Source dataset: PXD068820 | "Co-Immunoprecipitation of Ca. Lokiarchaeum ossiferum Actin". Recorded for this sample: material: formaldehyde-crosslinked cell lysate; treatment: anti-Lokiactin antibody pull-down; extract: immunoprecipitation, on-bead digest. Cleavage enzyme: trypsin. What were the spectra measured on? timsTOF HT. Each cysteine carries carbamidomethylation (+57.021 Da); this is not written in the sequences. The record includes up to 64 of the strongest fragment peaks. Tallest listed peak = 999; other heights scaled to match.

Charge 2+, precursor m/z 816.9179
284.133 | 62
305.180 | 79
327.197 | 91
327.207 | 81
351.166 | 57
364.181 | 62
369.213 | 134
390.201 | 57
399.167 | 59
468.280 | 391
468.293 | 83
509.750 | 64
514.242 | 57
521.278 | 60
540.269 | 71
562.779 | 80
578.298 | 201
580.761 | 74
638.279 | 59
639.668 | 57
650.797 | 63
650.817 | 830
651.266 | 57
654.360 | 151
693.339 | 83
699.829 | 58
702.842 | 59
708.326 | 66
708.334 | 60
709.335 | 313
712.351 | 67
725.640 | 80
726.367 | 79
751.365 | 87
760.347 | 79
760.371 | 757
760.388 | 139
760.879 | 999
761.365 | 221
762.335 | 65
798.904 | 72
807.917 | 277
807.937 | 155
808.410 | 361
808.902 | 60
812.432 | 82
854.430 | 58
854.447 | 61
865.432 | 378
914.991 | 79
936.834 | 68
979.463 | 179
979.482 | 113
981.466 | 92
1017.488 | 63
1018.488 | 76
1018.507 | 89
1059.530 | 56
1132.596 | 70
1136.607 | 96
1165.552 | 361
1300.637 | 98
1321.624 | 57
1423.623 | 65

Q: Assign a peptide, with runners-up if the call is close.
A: IPTGVWNGVMCIGTK
Confidence: 99%

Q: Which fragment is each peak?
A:
305.180	y3
369.213	b4
468.280	b5
578.298	y5
654.360	b6
702.842	y13-18^2
709.335	y6
751.365	b7-17
760.371	y14^2
760.879	y14^2+i
807.917	prec-18^2
808.410	y7
865.432	y8
979.463	y9
1165.552	y10
1321.624	y12